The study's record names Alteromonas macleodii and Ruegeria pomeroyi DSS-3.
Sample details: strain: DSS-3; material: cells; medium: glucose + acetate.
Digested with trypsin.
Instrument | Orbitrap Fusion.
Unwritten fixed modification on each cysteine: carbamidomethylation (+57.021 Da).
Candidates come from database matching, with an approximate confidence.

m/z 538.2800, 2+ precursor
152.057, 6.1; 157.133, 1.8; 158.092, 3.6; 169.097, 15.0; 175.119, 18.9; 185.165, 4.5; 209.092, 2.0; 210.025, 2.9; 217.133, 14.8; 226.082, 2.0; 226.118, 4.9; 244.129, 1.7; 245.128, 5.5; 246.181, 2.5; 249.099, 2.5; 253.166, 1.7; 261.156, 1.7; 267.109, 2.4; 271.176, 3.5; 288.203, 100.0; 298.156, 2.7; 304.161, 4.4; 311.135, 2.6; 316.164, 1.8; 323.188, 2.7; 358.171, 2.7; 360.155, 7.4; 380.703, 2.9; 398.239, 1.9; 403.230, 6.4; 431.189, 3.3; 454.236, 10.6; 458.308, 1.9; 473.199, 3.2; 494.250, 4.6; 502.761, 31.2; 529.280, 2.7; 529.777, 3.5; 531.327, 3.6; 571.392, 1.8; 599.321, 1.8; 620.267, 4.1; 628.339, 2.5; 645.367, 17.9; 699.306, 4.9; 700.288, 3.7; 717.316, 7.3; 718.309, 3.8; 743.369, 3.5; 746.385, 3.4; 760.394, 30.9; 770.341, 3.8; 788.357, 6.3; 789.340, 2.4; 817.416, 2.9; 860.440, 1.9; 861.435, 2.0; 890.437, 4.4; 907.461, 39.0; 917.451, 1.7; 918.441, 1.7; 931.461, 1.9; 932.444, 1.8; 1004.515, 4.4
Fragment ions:
175.119: y1
288.203: y2
403.230: y3
531.327: y4
645.367: y5
323.188: y5 2+
760.394: y6
380.703: y6 2+
907.461: y7
454.236: y7 2+
1004.515: y8
502.761: y8 2+
169.097: b2
316.164: b3
431.189: b4
788.357: b7
158.092: y1-NH3
271.176: y2-NH3
628.339: y5-NH3
743.369: y6-NH3
890.437: y7-NH3
494.250: y8-NH3 2+
298.156: b3-H2O
770.341: b7-H2O
529.280: precursor-H2O 2+
217.133: PF-CO internal
244.129: KD internal
245.128: PF internal
358.171: DNK internal
360.155: PFD internal
473.199: DNKD internal
717.316: PFDNKD internal
529.777: precursor-H2O 2+ M+1
What it could be: {"APFDNKDLR": "99%"}
Modifications: none
Elemental formula: C47H74N14O15
Calculated monoisotopic mass: 1074.5458 Da
Backbone bonds with an ion: 8 of 8
Protein match: Peptide/nickel/opine uptake family ABC transporter, periplasmic substrate-binding protein (SPO2995, Q5LP55)
Neutral mass: 1074.545 Da
Residues whose order the peaks leave open: none